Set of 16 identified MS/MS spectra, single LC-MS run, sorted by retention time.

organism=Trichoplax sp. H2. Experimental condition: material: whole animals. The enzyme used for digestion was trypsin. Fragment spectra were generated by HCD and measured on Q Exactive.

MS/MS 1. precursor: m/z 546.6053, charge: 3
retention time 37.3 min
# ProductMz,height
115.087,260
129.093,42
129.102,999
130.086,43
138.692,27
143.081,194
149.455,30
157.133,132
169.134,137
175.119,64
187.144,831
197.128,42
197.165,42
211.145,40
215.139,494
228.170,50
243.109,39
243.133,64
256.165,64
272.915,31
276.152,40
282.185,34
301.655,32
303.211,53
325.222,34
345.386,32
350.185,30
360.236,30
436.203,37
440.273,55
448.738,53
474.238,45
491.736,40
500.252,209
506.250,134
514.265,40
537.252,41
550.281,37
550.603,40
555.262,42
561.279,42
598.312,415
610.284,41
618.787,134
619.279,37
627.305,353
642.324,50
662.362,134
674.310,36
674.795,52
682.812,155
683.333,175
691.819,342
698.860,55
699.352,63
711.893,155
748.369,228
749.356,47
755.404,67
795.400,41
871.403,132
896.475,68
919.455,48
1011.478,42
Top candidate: AALENQDNVNEHRK, probability 0.90
Fragment ions:
ion	m/z
y2	303.21
y3	440.27
y7	896.48
y7++	448.74
y8	1011.48
y8++	506.25
y11++	691.82
y12++	748.37
b2	143.08
b3	256.17
b6	627.31
y1-H2O	129.10
y1-NH3	130.09
y4-H2O++	276.15
y9-H2O++	561.28
y10-NH3++	618.79
y11-H2O++	682.81
b6-NH3	610.28
a2	115.09
a3	228.17
internal NEHR	537.25

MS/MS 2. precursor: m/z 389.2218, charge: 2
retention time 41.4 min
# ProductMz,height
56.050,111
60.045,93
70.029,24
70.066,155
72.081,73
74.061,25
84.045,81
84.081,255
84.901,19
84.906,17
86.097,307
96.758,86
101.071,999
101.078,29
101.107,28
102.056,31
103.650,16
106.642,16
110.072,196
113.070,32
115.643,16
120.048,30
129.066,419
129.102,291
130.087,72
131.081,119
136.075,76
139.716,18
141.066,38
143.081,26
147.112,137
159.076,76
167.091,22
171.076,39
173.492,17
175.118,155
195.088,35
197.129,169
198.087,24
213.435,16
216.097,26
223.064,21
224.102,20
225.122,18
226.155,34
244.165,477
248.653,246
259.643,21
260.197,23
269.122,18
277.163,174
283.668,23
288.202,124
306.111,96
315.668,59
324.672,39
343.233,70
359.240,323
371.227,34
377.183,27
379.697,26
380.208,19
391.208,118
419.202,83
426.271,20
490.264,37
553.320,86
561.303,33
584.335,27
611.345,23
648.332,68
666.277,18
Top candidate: (pyro)-QIGHALR, probability 0.95
Fragment ions:
ion	m/z
y1	175.12
y2	288.20
y3	359.24
y4++	248.65
y5	553.32
y5++	277.16
b2	225.12
b4	419.20
a1	84.05
a2	197.13
a4	391.21
imm L/I	86.10
imm Q	101.07
imm H	110.07
Probable second peptide in the scan: GASAM(ox)VPK (2+, m/z 388.70): b2 129.07, y1 147.11, b3 216.10, y2 244.17, y3 343.23, y4 490.26, y5 561.30, y6 648.33

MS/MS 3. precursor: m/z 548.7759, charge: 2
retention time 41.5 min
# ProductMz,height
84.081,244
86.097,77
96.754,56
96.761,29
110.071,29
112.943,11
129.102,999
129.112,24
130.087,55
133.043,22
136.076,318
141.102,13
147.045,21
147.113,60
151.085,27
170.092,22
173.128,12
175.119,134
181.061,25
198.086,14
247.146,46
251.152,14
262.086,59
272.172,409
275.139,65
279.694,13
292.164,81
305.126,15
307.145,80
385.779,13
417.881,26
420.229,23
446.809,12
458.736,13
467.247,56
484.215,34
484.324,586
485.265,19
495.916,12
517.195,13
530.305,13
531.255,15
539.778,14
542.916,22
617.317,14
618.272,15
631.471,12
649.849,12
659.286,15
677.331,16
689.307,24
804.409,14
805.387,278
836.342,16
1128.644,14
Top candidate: YKGAEQLC(cam)K, probability 0.99
Fragment ions:
ion	m/z
y1	147.11
y2	307.15
y7	805.39
y8++	467.25
b2	292.16
b4	420.23
b5++	275.14
b6	677.33
y1-H2O	129.10
y1-NH3	130.09
y8-NH3++	458.74
b5-H2O	531.26
precursor-H2O++	539.78
imm K-NH3	84.08
imm L/I	86.10
imm C(cam)	133.04
imm Y	136.08

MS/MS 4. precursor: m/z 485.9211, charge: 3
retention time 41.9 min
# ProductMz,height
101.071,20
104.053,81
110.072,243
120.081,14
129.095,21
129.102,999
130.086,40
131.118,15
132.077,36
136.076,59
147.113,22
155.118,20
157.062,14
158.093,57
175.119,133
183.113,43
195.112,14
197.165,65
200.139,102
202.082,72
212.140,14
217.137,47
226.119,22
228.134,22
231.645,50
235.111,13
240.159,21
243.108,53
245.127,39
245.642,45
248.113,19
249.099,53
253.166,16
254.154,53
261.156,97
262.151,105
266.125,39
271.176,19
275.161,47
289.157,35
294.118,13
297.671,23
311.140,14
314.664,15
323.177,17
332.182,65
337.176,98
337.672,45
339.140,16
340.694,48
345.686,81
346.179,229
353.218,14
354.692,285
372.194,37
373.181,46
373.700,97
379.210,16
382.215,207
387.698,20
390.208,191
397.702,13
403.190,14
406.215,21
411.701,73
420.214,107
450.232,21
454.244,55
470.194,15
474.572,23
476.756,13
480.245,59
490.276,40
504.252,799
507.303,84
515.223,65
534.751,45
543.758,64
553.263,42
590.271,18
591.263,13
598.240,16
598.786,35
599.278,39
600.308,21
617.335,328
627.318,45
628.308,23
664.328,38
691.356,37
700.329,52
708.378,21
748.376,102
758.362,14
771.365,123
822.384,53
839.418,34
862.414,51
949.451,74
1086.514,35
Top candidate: KIQHSNMLNQSR, probability 0.99
Fragment ions:
ion	m/z
y1	175.12
y2	262.15
y3	390.21
y4	504.25
y5	617.34
y6	748.38
y7	862.41
y8	949.45
y9	1086.51
y9++	543.76
y11++	664.33
b4	507.30
b4++	254.15
b5++	297.67
b6	708.38
b6++	354.69
b7	839.42
b7++	420.21
b8++	476.76
y1-NH3	158.09
y2-NH3	245.13
y3-NH3	373.18
y5-NH3	600.31
y9-H2O++	534.75
y10-H2O++	598.79
y10-NH3++	599.28
b3-NH3	353.22
b4-NH3	490.28
b4-NH3++	245.64
b5-NH3++	289.16
b6-NH3	691.36
b6-H2O++	345.69
b6-NH3++	346.18
b7-NH3	822.38
b7-NH3++	411.70
precursor-NH3+++	480.25
internal SN	202.08
internal LN	228.13
internal NQ	243.11
internal QH	266.13
internal HSN	339.14
internal IQH	379.21
imm Q	101.07
imm M	104.05
imm H	110.07
Probable second peptide in the scan: AKAFYENK (2+, m/z 485.75): y1 147.11, b2 200.14, y2 261.16, b3 271.18, y4 553.26, y5 700.33, y6 771.37

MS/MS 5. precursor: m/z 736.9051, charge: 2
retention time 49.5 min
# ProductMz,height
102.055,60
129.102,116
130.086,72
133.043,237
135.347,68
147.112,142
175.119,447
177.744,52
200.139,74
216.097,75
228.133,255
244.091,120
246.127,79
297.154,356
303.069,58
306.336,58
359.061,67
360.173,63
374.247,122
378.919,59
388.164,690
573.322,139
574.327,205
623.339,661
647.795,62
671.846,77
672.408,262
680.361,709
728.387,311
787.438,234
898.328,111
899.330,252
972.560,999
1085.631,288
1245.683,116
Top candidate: INC(cam)IGKDNAIAKR, probability 0.99
Fragment ions:
ion	m/z
y1	175.12
y3	374.25
y6	672.41
y7	787.44
y9	972.56
y10	1085.63
y11	1245.68
y11++	623.34
y12++	680.36
b2	228.13
b3	388.16
y12-NH3++	671.85
a2	200.14
a3	360.17
precursor-NH3++	728.39
imm C(cam)	133.04

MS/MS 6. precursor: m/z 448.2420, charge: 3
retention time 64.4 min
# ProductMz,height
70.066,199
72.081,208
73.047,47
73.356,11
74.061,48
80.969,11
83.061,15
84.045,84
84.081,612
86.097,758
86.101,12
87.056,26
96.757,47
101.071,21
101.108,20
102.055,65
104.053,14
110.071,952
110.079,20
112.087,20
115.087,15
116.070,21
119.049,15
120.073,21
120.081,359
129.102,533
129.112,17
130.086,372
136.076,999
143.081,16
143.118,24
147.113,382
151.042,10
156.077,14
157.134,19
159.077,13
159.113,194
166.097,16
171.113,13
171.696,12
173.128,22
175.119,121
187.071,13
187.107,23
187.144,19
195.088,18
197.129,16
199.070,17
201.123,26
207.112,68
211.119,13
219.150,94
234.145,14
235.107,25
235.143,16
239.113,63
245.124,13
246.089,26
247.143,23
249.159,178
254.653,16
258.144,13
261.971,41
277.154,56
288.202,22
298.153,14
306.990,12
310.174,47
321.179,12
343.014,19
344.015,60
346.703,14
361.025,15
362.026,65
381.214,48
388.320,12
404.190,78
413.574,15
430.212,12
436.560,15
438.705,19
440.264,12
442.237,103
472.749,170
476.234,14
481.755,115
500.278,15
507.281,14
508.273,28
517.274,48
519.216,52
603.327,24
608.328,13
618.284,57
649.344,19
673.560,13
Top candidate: HTIRPLEDAYK, probability 0.95
Fragment ions:
ion	m/z
y1	147.11
y1++	74.06
y2	310.17
y3	381.21
y10++	603.33
b2	239.11
b4++	254.65
b8++	481.76
b9++	517.27
y1-H2O	129.10
y1-NH3	130.09
b8-H2O++	472.75
b9-H2O++	508.27
a2	211.12
precursor-H2O+++	442.24
internal DA-CO	159.08
internal DA	187.07
internal AY-CO	207.11
internal AY	235.11
imm P	70.07
imm E-H2O	84.05
imm K-NH3	84.08
imm L/I	86.10
imm K	101.11
imm E	102.06
imm H	110.07
imm R-NH3	112.09
imm R	129.11
imm Y	136.08

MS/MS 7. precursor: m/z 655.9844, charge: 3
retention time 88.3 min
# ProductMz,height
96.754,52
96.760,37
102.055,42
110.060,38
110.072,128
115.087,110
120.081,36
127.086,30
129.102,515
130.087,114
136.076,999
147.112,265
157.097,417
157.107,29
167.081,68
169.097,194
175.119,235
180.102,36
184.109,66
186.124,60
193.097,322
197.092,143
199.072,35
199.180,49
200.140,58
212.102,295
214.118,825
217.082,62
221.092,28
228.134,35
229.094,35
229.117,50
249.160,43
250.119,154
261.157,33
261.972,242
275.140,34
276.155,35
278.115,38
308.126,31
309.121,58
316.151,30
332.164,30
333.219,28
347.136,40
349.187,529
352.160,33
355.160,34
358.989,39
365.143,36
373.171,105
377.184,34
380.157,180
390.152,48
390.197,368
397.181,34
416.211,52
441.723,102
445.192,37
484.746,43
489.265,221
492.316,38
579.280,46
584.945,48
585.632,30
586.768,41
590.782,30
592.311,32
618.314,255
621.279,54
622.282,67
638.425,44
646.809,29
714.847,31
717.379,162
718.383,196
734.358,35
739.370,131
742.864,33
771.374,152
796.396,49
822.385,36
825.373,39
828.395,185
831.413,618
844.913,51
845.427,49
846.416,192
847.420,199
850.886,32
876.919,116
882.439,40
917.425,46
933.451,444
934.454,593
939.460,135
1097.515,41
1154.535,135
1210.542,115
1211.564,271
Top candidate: VNPNGGAIAM(ox)GHPLGC(cam)TGAR, probability 0.99
Fragment ions:
ion	m/z
y1	175.12
y6	621.28
y7	734.36
y8	831.41
y8++	416.21
y9++	484.75
y11++	586.77
y12++	622.28
y15++	742.86
y16++	771.37
y17++	828.40
y18++	876.92
y18+++	584.95
b2	214.12
y1-H2O	157.11
y11-H2O	1154.54
y16-CH4SO++	739.37
y17-CH4SO++	796.40
y18-CH4SO++	844.91
b2-NH3	197.09
a2	186.12
internal NGG	229.09
internal IAM(ox)	332.16
internal PNGGA	397.18
imm H	110.07
Probable second peptide in the scan: VGGYSEVEVNEK (2+, m/z 655.32): y1 147.11, b2 157.10, y2 276.16, b4 377.18, y3 390.20, y4 489.27, y6 717.38, y7 846.42, y8 933.45

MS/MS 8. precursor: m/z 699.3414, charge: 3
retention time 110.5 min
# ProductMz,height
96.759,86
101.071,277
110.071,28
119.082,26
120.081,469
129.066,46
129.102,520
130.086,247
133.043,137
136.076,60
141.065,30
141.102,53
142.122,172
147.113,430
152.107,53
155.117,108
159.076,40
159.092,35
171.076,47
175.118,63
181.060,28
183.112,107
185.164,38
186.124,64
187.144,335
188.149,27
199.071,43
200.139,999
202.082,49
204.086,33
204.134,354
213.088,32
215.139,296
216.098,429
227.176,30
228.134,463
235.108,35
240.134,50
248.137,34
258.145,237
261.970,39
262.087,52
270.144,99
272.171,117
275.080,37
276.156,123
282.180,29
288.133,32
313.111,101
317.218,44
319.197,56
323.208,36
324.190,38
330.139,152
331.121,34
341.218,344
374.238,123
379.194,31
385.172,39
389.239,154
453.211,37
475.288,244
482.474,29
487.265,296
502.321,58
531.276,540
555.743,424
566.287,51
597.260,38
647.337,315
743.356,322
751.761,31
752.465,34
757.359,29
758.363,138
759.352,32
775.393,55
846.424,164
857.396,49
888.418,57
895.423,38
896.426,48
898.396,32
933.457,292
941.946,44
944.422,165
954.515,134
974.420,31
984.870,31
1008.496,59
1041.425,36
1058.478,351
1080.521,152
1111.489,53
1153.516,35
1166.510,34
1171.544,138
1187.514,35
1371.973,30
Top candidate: ITC(cam)NKDGVQFSAQGDTGIGK, probability 0.99
Fragment ions:
ion	m/z
y1	147.11
y2	204.13
y3	317.22
y4	374.24
y5	475.29
y7	647.34
y8	775.39
y9	846.42
y10	933.46
y11	1080.52
b2	215.14
b8	888.42
y1-H2O	129.10
y1-NH3	130.09
y2-H2O	186.12
y8-NH3	758.36
y8-H2O++	379.19
a2	187.14
internal GIG	228.13
imm Q	101.07
imm F	120.08
imm C(cam)	133.04
a2 13C	188.15

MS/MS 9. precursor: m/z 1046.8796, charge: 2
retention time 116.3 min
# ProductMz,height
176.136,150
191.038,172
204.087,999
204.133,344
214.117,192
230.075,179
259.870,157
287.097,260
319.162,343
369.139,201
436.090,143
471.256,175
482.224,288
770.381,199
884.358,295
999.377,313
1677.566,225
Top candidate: VNDGIC(cam)DC(cam)C(cam)DGTDEYDGK, probability 0.90
Fragment ions:
ion	m/z
y2	204.13
y3	319.16
y4	482.22
y8	884.36
y9	999.38
b2	214.12
b4-NH3	369.14
internal ND	230.08
internal NDG	287.10
internal C(cam)DC(cam)	436.09

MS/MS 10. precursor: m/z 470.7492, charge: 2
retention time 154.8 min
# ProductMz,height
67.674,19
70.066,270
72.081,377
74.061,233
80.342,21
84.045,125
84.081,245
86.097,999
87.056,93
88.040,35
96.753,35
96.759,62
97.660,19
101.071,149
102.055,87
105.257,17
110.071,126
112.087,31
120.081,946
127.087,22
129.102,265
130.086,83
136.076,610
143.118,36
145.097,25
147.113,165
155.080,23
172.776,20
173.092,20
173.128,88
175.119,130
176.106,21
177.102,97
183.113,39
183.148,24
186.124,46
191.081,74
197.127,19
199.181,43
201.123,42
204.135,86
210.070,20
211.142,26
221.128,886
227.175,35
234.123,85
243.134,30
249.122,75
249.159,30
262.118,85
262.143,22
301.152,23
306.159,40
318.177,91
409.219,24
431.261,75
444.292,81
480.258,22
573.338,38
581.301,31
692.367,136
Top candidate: TFNFLNGK, probability 0.99
Fragment ions:
ion	m/z
y1	147.11
y2	204.14
y3	318.18
y4	431.26
y6	692.37
b2	249.12
y1-H2O	129.10
y1-NH3	130.09
y2-H2O	186.12
y3-NH3	301.15
a1	74.06
a2	221.13
internal FN-CO	234.12
internal FN	262.12
imm K-NH3	84.08
imm L/I	86.10
imm N	87.06
imm F	120.08

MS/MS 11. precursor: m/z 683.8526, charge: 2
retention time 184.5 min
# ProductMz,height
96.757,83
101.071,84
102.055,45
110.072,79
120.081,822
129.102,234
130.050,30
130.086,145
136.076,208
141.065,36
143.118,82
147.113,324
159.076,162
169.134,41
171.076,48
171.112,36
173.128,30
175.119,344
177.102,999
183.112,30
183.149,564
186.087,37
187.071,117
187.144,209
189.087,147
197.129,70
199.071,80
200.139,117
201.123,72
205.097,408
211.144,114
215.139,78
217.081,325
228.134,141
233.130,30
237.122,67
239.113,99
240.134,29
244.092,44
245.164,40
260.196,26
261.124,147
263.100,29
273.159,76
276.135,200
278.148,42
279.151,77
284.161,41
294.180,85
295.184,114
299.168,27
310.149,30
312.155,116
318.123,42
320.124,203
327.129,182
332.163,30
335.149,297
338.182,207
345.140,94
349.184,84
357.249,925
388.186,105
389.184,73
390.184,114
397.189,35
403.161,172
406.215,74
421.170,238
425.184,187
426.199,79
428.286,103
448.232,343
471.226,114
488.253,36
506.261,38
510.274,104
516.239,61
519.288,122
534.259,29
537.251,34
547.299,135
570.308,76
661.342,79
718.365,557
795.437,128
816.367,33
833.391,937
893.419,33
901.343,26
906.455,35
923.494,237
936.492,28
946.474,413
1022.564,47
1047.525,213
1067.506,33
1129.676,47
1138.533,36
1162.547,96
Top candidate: DAGTVQIYGLSSR, probability 0.90
Fragment ions:
ion	m/z
y1	175.12
y3	349.18
y5	519.29
y7	795.44
y8	923.49
y9	1022.56
b2	187.07
b3	244.09
b4	345.14
b4-H2O	327.13
b5-H2O	426.20
a2	159.08
imm Q	101.07
imm Y	136.08

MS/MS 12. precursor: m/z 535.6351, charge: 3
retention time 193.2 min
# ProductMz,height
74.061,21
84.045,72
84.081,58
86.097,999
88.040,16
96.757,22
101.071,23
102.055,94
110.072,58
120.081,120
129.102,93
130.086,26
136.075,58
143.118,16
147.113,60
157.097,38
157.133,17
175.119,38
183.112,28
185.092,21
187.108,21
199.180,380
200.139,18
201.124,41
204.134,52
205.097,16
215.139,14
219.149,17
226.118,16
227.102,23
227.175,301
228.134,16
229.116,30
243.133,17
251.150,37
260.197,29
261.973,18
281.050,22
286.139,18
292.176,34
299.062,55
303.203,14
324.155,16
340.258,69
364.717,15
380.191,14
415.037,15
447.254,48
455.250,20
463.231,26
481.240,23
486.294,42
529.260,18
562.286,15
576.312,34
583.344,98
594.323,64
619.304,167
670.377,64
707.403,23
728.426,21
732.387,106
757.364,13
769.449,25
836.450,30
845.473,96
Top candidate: LHETIIEVSPPELK, probability 0.99
Fragment ions:
ion	m/z
y1	147.11
y1++	74.06
y2	260.20
y4	486.29
y5	583.34
y5++	292.18
y6	670.38
y7	769.45
b2	251.15
b3	380.19
b4	481.24
b5	594.32
b6	707.40
b7	836.45
y1-H2O	129.10
y1-NH3	130.09
b4-H2O	463.23
b5-H2O	576.31
internal SP-CO	157.10
internal SP	185.09
internal VS	187.11
internal II-CO	199.18
internal EV-CO	201.12
internal TI	215.14
internal PE	227.10
internal II	227.18
internal EV	229.12
internal IE	243.13
internal PPE	324.16
imm E-H2O	84.05
imm K-NH3	84.08
imm L/I	86.10
imm E	102.06
imm H	110.07

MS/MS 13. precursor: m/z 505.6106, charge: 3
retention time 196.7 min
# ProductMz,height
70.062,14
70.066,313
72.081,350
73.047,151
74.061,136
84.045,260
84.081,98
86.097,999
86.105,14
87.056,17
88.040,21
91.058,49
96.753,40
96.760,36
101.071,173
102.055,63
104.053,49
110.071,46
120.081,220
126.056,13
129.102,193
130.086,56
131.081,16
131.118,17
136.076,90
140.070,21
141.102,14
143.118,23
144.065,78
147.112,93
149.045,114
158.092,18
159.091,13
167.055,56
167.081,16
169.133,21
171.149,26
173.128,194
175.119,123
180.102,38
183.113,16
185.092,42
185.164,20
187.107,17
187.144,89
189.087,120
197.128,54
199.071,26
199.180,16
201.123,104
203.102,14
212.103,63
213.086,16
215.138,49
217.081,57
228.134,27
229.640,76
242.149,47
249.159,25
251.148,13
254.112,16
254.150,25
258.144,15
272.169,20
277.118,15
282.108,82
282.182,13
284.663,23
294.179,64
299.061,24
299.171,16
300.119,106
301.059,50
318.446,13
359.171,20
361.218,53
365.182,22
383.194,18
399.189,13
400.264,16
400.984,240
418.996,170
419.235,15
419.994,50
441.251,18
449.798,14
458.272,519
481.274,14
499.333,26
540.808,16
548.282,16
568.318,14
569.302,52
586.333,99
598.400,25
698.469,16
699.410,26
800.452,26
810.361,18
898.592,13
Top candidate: DTTVQGLTLQPSVR, probability 0.99
Fragment ions:
ion	m/z
y1	175.12
y3	361.22
y4	458.27
y4++	229.64
y5	586.33
y6	699.41
y7	800.45
b2	217.08
y1-NH3	158.09
y4-NH3	441.25
y5-H2O	568.32
y5-NH3	569.30
y5-H2O++	284.66
y10-H2O++	540.81
b2-H2O	199.07
b3-H2O	300.12
b4-H2O	399.19
a1	88.04
a2	189.09
internal PS-H2O	167.08
internal TV-CO	173.13
internal TV-H2O	183.11
internal PS	185.09
internal SV	187.11
internal LT-CO	187.14
internal LT-H2O	197.13
internal TV	201.12
internal TT	203.10
internal LT	215.14
internal VQ	228.13
internal LQ	242.15
internal QGL	299.17
imm P	70.07
imm V	72.08
imm T	74.06
imm Q-NH3	84.05
imm L/I	86.10
imm Q	101.07

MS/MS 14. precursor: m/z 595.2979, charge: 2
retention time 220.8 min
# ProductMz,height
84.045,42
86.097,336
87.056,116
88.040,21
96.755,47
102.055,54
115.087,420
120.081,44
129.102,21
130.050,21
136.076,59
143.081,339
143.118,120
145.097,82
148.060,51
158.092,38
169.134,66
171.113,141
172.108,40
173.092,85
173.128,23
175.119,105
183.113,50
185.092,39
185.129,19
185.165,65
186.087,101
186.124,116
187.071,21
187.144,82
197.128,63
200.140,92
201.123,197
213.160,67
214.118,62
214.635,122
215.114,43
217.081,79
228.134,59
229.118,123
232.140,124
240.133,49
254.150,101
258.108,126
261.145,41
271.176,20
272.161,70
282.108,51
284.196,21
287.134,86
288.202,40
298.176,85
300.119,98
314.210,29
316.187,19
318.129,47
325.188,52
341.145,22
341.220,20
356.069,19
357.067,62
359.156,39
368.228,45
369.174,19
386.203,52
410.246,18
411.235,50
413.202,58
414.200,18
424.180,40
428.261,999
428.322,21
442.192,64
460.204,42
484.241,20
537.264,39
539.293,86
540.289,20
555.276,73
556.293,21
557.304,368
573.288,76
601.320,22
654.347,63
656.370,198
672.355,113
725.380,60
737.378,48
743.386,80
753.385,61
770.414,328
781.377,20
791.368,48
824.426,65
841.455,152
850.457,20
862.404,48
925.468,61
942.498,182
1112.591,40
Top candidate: DIVAC(cam)VEDLR, probability 0.90
Fragment ions:
ion	m/z
y1	175.12
y2	288.20
y6	791.37
y7	862.40
b2	229.12
y1-NH3	158.09
y2-NH3	271.18
y3-NH3	386.20
a1	88.04
a2	201.12
imm E-H2O	84.05
imm L/I	86.10
imm E	102.06
Probable second peptide in the scan: AADTTLVAVTANVEPVGR (3+, m/z 595.32): b2 143.08, y2 232.14, b3 258.11, b4 359.16, y4 428.26, b5 460.20, y5 557.30, b6 573.29, y6 656.37, b7 672.36, b8 743.39, y7 770.41, y8 841.46, y9 942.50

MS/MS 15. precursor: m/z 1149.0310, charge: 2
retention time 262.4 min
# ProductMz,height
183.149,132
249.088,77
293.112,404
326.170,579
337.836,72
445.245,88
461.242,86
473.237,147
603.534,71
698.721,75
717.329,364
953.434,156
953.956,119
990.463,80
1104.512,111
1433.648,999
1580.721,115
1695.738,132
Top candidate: YEVPIDFPTMNTNDQAATNR, probability 0.90
Fragment ions:
ion	m/z
y4	461.24
y9	990.46
y10	1104.51
y13	1433.65
y13++	717.33
y14	1580.72
y15	1695.74
y17++	953.43
b2	293.11
internal EVP	326.17

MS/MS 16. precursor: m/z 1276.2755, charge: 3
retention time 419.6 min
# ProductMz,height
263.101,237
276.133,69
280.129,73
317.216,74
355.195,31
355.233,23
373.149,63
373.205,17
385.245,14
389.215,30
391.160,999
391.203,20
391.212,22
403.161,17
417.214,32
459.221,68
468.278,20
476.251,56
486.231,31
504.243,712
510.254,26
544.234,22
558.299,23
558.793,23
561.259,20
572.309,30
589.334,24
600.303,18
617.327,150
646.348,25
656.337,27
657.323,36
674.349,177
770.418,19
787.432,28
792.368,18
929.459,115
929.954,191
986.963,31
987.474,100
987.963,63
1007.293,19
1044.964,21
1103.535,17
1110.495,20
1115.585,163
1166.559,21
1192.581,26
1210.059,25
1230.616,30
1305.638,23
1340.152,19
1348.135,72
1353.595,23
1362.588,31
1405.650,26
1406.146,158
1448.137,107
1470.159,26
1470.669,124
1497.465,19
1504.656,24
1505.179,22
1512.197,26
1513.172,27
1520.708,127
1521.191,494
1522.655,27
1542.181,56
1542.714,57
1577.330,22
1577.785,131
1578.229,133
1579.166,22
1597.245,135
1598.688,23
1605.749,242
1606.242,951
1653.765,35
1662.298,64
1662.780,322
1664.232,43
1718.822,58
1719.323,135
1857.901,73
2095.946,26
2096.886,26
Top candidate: DFQLIGITEDYLSLMDDGGEIRDDLRMPEGDLGK, probability 0.90
Fragment ions:
ion	m/z
y3	317.22
y10	1115.59
y10++	558.30
y11	1230.62
y17	1857.90
y17++	929.46
y18++	986.96
y21++	1166.56
y22++	1210.06
y24++	1348.14
y25++	1405.65
y26++	1470.16
y27++	1520.71
y29++	1605.75
y30++	1662.30
y31++	1718.82
b2	263.10
b3	391.16
b4	504.24
b5	617.33
b6	674.35
b7	787.43
y27-NH3++	1512.20
y29-NH3++	1597.25
y30-NH3++	1653.77
b3-H2O	373.15
b4-H2O	486.23
b5-NH3	600.30
b6-H2O	656.34
b6-NH3	657.32
b7-NH3	770.42
a4	476.25
a5	589.33
internal FQ	276.13
internal QLI	355.23
internal IGIT	385.25
internal FQL	389.22
y17++ 13C	929.95
y31++ 13C	1719.32